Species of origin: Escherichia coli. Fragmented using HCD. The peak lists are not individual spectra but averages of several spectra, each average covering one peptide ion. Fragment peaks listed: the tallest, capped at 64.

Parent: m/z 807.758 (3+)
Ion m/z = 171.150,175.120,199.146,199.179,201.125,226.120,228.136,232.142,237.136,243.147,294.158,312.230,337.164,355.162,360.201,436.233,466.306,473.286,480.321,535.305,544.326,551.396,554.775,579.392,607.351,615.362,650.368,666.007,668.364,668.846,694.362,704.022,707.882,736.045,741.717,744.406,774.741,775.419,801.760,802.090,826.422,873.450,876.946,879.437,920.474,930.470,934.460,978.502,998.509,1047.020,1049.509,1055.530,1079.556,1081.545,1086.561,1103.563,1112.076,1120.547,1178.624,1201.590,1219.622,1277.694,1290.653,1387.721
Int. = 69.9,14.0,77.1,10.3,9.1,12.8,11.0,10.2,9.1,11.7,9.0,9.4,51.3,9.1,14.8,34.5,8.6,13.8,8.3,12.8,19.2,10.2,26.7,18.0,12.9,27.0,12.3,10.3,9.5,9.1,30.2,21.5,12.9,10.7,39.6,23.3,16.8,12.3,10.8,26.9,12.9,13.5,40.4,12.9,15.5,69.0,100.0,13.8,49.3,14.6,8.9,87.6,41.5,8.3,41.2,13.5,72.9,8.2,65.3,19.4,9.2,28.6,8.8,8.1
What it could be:
  VVINKDTTTIIDGVGEEAAIQGR and a sodium ion in place of a proton (+21.982 Da), position not fixed by the fragments (prob. 99%)
Protein match: Chaperonin GroEL (groEL, P0A6F5) | Residues: 323-345
Peaks accounted for: {"y1": 175.12, "y2": 232.14, "y3": 360.20, "y4": 473.29, "y5": 544.33, "y6": 615.36, "y7": 744.41, "y8": 873.45, "y9": 930.47, "y11": 1086.56, "y16^2": 826.42, "y17^2": 876.95, "y18^2": 934.46, "y19^2": 998.51, "y20^2": 1055.53, "y20^3": 704.02, "y21^2": 1112.08, "y21^3": 741.72, "y22^3": 774.74, "b2": 199.15, "b3": 312.23, "b12^2": 668.36, "y20-NH3^2": 1047.02, "y21-NH3^2": 1103.56, "a2": 171.15, "p-H2O^3": 801.76, "p-NH3^3": 802.09, "internal IN": 228.14, "internal NK": 243.15}